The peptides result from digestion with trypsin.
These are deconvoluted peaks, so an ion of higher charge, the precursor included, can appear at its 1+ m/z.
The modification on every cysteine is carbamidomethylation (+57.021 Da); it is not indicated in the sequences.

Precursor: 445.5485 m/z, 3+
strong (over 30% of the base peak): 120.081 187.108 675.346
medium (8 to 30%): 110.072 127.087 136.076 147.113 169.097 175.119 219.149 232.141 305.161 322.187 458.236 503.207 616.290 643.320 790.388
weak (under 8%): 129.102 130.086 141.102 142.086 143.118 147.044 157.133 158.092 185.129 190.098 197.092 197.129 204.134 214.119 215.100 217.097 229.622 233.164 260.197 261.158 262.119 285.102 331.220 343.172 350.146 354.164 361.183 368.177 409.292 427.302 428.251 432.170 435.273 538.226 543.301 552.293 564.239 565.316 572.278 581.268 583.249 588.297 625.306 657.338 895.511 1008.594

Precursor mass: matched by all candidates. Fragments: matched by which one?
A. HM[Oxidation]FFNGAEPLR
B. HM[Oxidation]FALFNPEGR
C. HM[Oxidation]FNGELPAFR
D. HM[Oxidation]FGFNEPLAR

It is B, HM[Oxidation]FALFNPEGR. The matched b and y ions number 3 for A, 10 for B, 4 for C and 3 for D.

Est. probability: 99%
Fragment assignments: 120.081 (Imm-F) | 175.119 (y1) | 458.236 (y4) | 110.072 (Imm-H) | 503.207 (b4) | 232.141 (y2) | 616.290 (b5) | 229.622 (y4(2+)) | 285.102 (b2) | 158.092 (y1-17) | 361.183 (y3) | 432.170 (b3) | 572.278 (y5) | 343.172 (y3-18) | 588.297 (a5) | 552.293 (b5-64)